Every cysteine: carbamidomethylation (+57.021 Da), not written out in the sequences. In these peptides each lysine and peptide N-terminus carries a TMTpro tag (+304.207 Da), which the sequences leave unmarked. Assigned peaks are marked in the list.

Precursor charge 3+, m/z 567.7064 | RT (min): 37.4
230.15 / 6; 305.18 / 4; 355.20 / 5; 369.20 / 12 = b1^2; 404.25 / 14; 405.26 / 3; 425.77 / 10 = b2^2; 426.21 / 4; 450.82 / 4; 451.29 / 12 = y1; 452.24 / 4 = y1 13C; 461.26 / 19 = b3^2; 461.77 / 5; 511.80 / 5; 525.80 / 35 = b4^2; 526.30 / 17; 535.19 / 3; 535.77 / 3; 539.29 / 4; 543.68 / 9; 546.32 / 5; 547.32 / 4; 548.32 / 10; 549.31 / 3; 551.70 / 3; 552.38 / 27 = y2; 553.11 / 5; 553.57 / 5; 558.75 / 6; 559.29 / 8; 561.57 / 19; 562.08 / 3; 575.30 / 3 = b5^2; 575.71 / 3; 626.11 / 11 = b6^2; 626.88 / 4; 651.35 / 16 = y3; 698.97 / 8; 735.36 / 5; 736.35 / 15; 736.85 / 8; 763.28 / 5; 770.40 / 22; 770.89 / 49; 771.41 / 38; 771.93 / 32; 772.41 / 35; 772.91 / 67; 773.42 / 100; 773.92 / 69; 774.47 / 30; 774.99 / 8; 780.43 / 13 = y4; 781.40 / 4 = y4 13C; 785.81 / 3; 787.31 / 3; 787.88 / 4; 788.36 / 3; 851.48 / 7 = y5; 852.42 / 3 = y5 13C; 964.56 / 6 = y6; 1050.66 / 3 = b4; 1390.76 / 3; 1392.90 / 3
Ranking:
* KLAEVTK	99%
Backbone bonds with an ion: 6 of 6 | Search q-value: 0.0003 | Taxon: Homo sapiens | Residues the ladder does not order: none

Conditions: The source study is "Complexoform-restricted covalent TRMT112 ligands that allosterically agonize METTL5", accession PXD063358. The analysed material came from Homo sapiens. Sample details: strain: Ramos; material: cells; extract: streptavidin enrichment of probe-labelled proteins (protein-directed ABPP); method: TMT multiplex, MS3, Orbitrap; multiplexed conditions: DMSO or competitors FWG-1A, FWG-1B, FWG-2A, FWG-2B (50 µM, 3 h) followed by alkyne probes FWG-3A, FWG-3B, FWG-4A, FWG-4B (10 µM, 1 h); fraction: 09. Protease for the digest: trypsin. Fragmentation mode: CID. Fragment masses are of low resolution, good to about 0.5 m/z.